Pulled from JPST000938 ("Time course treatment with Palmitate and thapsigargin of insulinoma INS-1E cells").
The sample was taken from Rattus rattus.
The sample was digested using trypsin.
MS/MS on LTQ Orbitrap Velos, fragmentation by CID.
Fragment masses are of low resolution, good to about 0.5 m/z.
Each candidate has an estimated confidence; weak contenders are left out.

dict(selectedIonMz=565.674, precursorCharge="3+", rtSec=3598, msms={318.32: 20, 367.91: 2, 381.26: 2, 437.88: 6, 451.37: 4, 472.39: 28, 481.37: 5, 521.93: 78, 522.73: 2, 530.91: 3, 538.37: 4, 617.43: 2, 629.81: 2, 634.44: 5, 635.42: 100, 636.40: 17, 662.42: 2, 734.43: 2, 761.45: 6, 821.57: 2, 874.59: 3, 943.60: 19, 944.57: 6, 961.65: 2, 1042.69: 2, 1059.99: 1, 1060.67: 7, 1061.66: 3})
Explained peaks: 451.37 (y1), 538.37 (y2), 635.42 (y3), 318.32 (y3^2), 821.57 (y5), 662.42 (b3), 761.45 (b4), 874.59 (b5), 437.88 (b5^2), 961.65 (b6), 481.37 (b6^2), 1060.67 (b7), 530.91 (b7^2), 617.43 (y3-H2O), 943.60 (b6-H2O), 472.39 (b6-H2O^2), 521.93 (b7-H2O^2), 634.44 (a3), 636.40 (y3 13C), 944.57 (b6-H2O 13C), 1061.66 (b7 13C)
Potential peptides: {"[iTRAQ8plex]-EIDVISVPSK[iTRAQ8plex]": "near certain, 99%"}
Modified residues: an iTRAQ 8-plex tag on the N-terminus and an iTRAQ 8-plex tag on K10 | Calculated monoisotopic mass: 1694.0076 Da | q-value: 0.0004 | Precursor neutral mass: 1694.000 Da | Order not shown by the fragments: E1-D3